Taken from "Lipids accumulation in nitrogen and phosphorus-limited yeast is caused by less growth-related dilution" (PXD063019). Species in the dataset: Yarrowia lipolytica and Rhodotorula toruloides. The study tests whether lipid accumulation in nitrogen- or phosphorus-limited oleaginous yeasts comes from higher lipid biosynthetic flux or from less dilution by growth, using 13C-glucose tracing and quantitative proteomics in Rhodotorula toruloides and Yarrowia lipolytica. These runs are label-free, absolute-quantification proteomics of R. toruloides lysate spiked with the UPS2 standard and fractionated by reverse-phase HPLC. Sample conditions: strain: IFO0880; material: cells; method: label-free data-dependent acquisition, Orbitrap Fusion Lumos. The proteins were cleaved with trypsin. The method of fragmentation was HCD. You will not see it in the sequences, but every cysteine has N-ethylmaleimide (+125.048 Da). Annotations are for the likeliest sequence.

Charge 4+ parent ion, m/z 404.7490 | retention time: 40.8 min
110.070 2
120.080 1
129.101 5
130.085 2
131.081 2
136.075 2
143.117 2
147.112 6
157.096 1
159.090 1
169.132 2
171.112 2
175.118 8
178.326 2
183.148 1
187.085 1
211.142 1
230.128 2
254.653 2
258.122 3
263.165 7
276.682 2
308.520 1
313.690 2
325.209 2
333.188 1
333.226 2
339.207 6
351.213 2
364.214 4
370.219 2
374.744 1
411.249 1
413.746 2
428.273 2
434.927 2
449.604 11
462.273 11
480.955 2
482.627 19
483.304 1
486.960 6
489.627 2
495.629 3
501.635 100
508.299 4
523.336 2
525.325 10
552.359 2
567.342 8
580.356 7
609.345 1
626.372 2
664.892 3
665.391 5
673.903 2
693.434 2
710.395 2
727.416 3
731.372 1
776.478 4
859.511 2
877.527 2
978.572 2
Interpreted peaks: 129.101 int(GV-28); 143.117 a2; 157.096 int(GV); 171.112 b2; 175.118 y1; 183.148 int(PL-28); 211.142 int(PL); 254.653 y4-17(2+); 263.165 y4(2+); 308.520 y8(3+); 313.690 y5(2+); 351.213 int(PPR); 364.214 y6(2+); 370.219 int(GVGR); 411.249 y3-17; 413.746 y7(2+); 428.273 y3; 449.604 y12(3+); 462.273 y8(2+); 482.627 y13(3+); 483.304 b5; 501.635 y14(3+); 508.299 y4-17; 525.325 y4; 552.359 a6; 567.342 y10(2+); 580.356 b6; 609.345 y5-17; 626.372 y5; 664.892 y12-18(2+); 665.391 y12-17(2+); 673.903 y12(2+); 693.434 b7; 710.395 y6-17; 727.416 y6
First choice: LGVGRPLPVTTPPRR (0.99)
Intensity explained: 78%; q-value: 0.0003; Precursor neutral mass: 1614.967 Da